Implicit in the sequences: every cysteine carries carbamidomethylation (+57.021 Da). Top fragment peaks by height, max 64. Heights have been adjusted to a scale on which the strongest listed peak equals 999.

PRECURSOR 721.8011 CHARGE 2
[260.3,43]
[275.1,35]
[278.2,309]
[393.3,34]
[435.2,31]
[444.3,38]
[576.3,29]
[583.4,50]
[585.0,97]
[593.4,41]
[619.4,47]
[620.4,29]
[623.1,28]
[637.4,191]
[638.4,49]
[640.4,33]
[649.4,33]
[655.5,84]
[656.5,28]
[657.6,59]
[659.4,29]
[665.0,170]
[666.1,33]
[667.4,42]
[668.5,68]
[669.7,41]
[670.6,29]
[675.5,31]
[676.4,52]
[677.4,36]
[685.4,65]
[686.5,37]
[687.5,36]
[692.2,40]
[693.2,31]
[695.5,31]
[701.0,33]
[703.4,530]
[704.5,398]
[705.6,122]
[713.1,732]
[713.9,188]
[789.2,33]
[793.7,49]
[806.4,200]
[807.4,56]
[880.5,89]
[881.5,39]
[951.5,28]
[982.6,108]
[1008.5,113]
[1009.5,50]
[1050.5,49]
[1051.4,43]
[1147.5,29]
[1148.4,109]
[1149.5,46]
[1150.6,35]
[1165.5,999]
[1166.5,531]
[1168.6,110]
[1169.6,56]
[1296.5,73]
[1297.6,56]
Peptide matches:
- NCCGASRPFDMK (secure)
Mods: only the fixed ones
Molecular formula: C57H91N19O19S3
Mass error: -1.7 ppm
Matched intensity: 63%
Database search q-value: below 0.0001
Observed mass: 1441.588 Da
Order not fixed by the main ion series: S6-R7, P8-F9
Interpreted peaks:
[260.3,43] y2-H2O
[275.1,35] b2
[278.2,309] y2
[393.3,34] y3
[435.2,31] b3
[444.3,38] unassigned
[576.3,29] unassigned
[583.4,50] unassigned
[585.0,97] y10^2
[593.4,41] unassigned
[619.4,47] y5-H2O
[620.4,29] unassigned
[623.1,28] unassigned
[637.4,191] y5
[638.4,49] y5+i
[640.4,33] unassigned
[649.4,33] unassigned
[655.5,84] unassigned
[656.5,28] unassigned
[657.6,59] unassigned
[659.4,29] unassigned
[665.0,170] y11^2
[666.1,33] unassigned
[667.4,42] unassigned
[668.5,68] unassigned
[669.7,41] unassigned
[670.6,29] unassigned
[675.5,31] unassigned
[676.4,52] unassigned
[677.4,36] unassigned
[685.4,65] unassigned
[686.5,37] unassigned
[687.5,36] unassigned
[692.2,40] unassigned
[693.2,31] unassigned
[695.5,31] unassigned
[701.0,33] unassigned
[703.4,530] unassigned
[704.5,398] unassigned
[705.6,122] unassigned
[713.1,732] prec-H2O^2
[713.9,188] unassigned
[789.2,33] unassigned
[793.7,49] unassigned
[806.4,200] b7
[807.4,56] b7+i
[880.5,89] y7
[881.5,39] y7+i
[951.5,28] y8
[982.6,108] unassigned
[1008.5,113] y9
[1009.5,50] y9+i
[1050.5,49] b9
[1051.4,43] unassigned
[1147.5,29] b10-H2O
[1148.4,109] b10-NH3
[1149.5,46] b10-NH3+i
[1150.6,35] unassigned
[1165.5,999] b10
[1166.5,531] b10+i
[1168.6,110] y10
[1169.6,56] y10+i
[1296.5,73] b11
[1297.6,56] b11+i

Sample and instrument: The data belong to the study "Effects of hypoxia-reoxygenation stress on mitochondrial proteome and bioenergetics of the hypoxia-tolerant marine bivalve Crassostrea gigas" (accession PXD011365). Material from Magallana gigas was analysed. The study asks how hypoxia-reoxygenation stress changes mitochondrial function and the mitochondrial proteome and phosphoproteome of the hypoxia-tolerant Pacific oyster. Gill mitochondria from oysters exposed to normoxia (control), 24 h hypoxia, or hypoxia followed by 1 h reoxygenation were analysed. Total mitochondrial proteome (n=3 per condition) and phosphoprotein-enriched fractions (n=5 per condition) were measured. Recorded for this sample: material: gill mitochondria; extract: phosphoprotein-enriched mitochondrial proteins. Protease for the digest: trypsin. The fragment scans are low resolution (about ±0.5 m/z).